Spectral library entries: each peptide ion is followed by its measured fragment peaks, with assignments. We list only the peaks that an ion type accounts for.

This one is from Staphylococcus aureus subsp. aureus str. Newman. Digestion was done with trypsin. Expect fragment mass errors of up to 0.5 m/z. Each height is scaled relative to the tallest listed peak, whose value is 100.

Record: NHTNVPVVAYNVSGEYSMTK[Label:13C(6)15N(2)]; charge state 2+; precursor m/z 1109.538
335.21 / 1 = b3-H2O; 353.20 / 2 = b3; 387.18 / 2 = y3; 449.29 / 3 = b4-H2O; 467.34 / 5 = b4; 549.26 / 16 = b5-NH3; 566.29 / 23 = b5; 567.31 / 5 = b5 iso1
637.40 / 2 = y5; 745.43 / 5 = b7-NH3; 746.51 / 2 = b7-NH3 iso1; 762.52 / 8 = b7; 823.49 / 5 = y7; 844.53 / 5 = b8-NH3; 861.56 / 7 = b8; 862.57 / 4 = b8 iso1
910.35 / 15 = y8; 932.63 / 5 = b9; 1123.58 / 7 = y10; 1286.56 / 18 = y11; 1287.67 / 5 = y11 iso1; 1291.83 / 3 = b12-NH3; 1292.81 / 2 = b12-NH3 iso1; 1340.64 / 1 = y12-NH3
1357.70 / 21 = y12; 1358.64 / 9 = y12 iso1; 1395.85 / 3 = b13; 1456.82 / 11 = y13; 1457.78 / 7 = y13 iso1; 1555.94 / 3 = y14; 1581.96 / 2 = b15; 1582.87 / 2 = b15 iso1
1634.85 / 4 = y15-H2O; 1635.95 / 3 = y15-H2O iso1; 1652.87 / 100 = y15; 1653.87 / 76 = y15 iso1; 1751.92 / 8 = y16; 1752.94 / 5 = y16 iso1; 1866.00 / 9 = y17; 1867.02 / 10 = y17 iso1
1948.98 / 1 = y18-H2O; 1950.02 / 3 = y18-NH3; 1967.05 / 9 = y18; 1968.12 / 7 = y18 iso1
Reliability: almost certain